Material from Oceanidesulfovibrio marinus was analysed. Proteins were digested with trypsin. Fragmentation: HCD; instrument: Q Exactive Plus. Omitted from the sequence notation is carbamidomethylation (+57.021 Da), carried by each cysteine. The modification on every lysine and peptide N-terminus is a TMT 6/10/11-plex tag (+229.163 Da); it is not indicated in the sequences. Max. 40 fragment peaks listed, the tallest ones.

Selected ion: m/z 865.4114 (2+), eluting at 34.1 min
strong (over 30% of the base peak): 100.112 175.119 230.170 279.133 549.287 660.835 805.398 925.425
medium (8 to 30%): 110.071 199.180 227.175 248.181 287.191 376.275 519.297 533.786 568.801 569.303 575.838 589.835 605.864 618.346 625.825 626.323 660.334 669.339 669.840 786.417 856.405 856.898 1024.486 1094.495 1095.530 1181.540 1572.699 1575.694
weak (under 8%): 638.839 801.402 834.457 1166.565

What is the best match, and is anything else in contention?
GFDNFDVAACTQR (confidence 99%)

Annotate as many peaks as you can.
- 175.119: y1
- 230.170: intact tag
- 287.191: b1
- 549.287: b3
- 805.398: y7
- 856.405: parent-H2O++
- 856.898: parent-NH3++
- 925.425: b6
- 1024.486: b7
- 1095.530: b8
- 1166.565: b9
- 1181.540: y10

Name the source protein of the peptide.
Hydroxyacid dehydrogenase (E8L03_15975, A0ABX6NI82), residues 78 to 90; number of other genes with the same peptide: 1.

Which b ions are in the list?
b1, b3, b6, b7, b8 and b9.

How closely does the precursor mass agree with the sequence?
Using the theoretical m/z of 865.4119, one obtains an error of -0.6 ppm.

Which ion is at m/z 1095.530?
At m/z 1095.530 the ion is b8, which denotes the first 8 residues (GFDNFDVA), charge 1+.